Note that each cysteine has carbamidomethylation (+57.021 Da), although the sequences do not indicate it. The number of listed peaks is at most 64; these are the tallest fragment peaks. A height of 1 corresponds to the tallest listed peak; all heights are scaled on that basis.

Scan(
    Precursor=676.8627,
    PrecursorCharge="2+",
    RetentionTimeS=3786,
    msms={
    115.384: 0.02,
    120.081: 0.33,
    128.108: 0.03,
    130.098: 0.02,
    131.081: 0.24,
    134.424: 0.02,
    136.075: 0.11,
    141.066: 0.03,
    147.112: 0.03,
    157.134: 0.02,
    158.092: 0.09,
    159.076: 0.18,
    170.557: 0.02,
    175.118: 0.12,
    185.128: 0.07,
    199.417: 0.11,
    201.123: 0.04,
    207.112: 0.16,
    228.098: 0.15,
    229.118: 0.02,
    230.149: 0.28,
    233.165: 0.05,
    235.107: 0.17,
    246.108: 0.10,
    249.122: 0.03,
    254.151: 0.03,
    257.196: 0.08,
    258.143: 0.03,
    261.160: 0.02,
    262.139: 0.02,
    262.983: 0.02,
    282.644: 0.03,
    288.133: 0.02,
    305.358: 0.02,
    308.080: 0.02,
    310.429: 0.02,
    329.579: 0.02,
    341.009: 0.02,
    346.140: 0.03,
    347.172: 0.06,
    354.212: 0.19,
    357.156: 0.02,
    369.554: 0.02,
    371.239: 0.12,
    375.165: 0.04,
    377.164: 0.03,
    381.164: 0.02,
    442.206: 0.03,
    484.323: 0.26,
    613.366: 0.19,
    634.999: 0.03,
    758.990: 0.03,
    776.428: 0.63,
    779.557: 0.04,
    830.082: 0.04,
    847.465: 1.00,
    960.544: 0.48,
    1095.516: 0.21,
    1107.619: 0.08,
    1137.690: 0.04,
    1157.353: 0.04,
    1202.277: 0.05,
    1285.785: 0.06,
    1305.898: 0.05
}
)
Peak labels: y7 at 847.465, y6 at 776.428, y8 at 960.544, immonium F at 120.081, y4 at 484.323, a2 at 131.081, y3-NH3 at 354.212, y5 at 613.366, b2 at 159.076, int(SF) at 235.107, int(SF-CO) at 207.112, b3-H2O at 228.098, y3 at 371.239, y1 at 175.118, immonium Y at 136.075, b3 at 246.108, y1-NH3 at 158.092, y9 at 1107.619, int(LA) at 185.128, int(FL-CO) at 233.165, b4-H2O at 375.165, b2-H2O at 141.066, int(FL) at 261.160, int(LA-CO) at 157.134
Matches:
- SASFLAYELPVR, 0.99
PTMs: none; Elemental formula: C63H97N15O18; Calculated monoisotopic mass: 1351.7136 Da; Precursor mass error: -2.0 ppm; Bond coverage: 9 of 11; Measured neutral mass: 1351.711 Da; Residues the ladder does not order: S1-A2, P10-V11

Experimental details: The sample was obtained from Schistosoma mansoni. Experimental condition: material: esophageal fragment of adult worm; time: adult, 45 days after mouse infection. Digestion was done with trypsin. Source instrument: Q Exactive HF.